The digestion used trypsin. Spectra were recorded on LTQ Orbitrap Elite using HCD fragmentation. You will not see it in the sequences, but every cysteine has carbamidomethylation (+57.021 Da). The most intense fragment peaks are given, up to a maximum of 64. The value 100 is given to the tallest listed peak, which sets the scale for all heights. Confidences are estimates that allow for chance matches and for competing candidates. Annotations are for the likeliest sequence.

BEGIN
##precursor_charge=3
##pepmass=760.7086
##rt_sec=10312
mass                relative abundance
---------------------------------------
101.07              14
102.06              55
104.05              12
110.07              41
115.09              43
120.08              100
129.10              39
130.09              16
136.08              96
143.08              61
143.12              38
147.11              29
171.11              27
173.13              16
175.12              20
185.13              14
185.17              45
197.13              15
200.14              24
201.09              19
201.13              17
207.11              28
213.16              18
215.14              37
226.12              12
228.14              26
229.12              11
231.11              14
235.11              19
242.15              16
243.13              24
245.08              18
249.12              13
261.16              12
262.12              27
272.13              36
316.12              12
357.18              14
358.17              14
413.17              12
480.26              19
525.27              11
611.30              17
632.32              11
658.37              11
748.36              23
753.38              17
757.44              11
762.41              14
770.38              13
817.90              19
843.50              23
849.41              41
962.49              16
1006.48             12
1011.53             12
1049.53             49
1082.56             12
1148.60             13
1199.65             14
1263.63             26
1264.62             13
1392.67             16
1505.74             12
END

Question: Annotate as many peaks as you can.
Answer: 175.12 y1 +R, 480.26 y4 +TFG, 611.30 y5 +M, 748.36 y6 +H, 849.41 y7 +T, 962.49 y8 +I, 1049.53 y9 +S, 525.27 y9++, 1148.60 y10 +V, 1263.63 y11 +D, 632.32 y11++, 1392.67 y12 +E, 1505.74 y13 +L, 753.38 y13++, 817.90 y14++ +E, 143.08 b2 +AA, 272.13 b3 +E, 115.09 a2, 357.18 internal NIE, 358.17 internal LED, 102.06 immonium E, 104.05 immonium M, 110.07 immonium H, 120.08 immonium F

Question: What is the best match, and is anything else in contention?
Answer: AAEFNIELEDVSITHMTFGR (very strong, 99%)

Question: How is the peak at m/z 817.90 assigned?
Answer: The identity of the m/z 817.90 peak is y14++: the last 14 residues (ELEDVSITHMTFGR), charge 2+.